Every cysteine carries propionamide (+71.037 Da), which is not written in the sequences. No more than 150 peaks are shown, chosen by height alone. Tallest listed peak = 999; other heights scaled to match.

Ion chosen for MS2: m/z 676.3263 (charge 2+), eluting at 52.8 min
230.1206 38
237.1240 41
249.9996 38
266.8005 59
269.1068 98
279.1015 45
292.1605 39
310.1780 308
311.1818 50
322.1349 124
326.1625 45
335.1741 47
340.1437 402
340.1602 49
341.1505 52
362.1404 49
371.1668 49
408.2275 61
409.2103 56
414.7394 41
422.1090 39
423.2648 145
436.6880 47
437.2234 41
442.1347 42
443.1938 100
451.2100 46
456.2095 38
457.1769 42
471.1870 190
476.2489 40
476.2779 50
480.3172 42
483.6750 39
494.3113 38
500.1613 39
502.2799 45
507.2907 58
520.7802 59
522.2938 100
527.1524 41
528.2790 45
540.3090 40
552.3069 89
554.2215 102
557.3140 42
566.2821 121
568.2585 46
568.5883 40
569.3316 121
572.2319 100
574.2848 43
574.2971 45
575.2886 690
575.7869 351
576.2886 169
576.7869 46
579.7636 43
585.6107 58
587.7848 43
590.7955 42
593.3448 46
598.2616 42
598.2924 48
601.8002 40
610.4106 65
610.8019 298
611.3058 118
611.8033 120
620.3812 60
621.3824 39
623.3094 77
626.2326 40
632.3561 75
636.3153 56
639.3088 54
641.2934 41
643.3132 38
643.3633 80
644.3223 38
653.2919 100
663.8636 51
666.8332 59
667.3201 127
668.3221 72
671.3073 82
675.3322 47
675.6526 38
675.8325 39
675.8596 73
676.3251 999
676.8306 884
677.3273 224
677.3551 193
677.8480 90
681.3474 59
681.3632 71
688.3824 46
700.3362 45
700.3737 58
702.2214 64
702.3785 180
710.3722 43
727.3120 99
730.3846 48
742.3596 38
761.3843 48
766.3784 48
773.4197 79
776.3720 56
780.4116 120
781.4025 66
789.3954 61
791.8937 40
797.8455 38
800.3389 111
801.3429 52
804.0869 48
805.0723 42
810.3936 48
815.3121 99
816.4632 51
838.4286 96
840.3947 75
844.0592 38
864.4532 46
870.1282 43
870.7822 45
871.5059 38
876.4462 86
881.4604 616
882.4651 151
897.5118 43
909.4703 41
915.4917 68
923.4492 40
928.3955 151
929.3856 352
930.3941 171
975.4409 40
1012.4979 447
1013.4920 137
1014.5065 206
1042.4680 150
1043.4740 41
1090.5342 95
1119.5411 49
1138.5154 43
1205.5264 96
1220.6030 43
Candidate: MAHMTVEEIYK, probability 99%
PTMs: none | Precursor mass error: +5.1 ppm | Explained intensity: 57% | Species: Homo sapiens | Precursor neutral mass: 1350.638 Da | Order not fixed by the main ion series: none
Labelled peaks: 269.1068 int(HM); 310.1780 y2; 311.1818 y2 isotope; 322.1349 b3-H2O; 340.1437 b3; 341.1505 b3 isotope; 423.2648 y3; 471.1870 b4; 552.3069 y4; 554.2215 b5-H2O; 566.2821 y9-H2O^2; 572.2319 b5; 575.2886 y9^2; 575.7869 y9^2 isotope; 576.2886 y9^2 2nd isotope; 576.7869 y9^2 3rd isotope; 601.8002 y10-H2O^2; 610.8019 y10^2; 611.3058 y10^2 isotope; 611.8033 y10^2 2nd isotope; 653.2919 b6-H2O; 667.3201 prec-H2O^2; 671.3073 b6; 676.3251 prec^2; 676.8306 prec^2 isotope; 677.3273 prec^2 2nd isotope; 681.3474 y5; 780.4116 y6; 800.3389 b7; 801.3429 b7 isotope; 881.4604 y7; 882.4651 y7 isotope; 929.3856 b8; 930.3941 b8 isotope; 1012.4979 y8; 1042.4680 b9; 1043.4740 b9 isotope; 1205.5264 b10; 1220.6030 y10

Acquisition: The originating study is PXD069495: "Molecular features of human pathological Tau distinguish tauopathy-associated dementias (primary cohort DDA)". The sample was taken from Homo sapiens. The sample: material: cerebral cortex; clinical group: chronic traumatic encephalopathy; extract: sarkosyl-insoluble fraction. Digestion protease: trypsin. These spectra were measured on timsTOF Pro.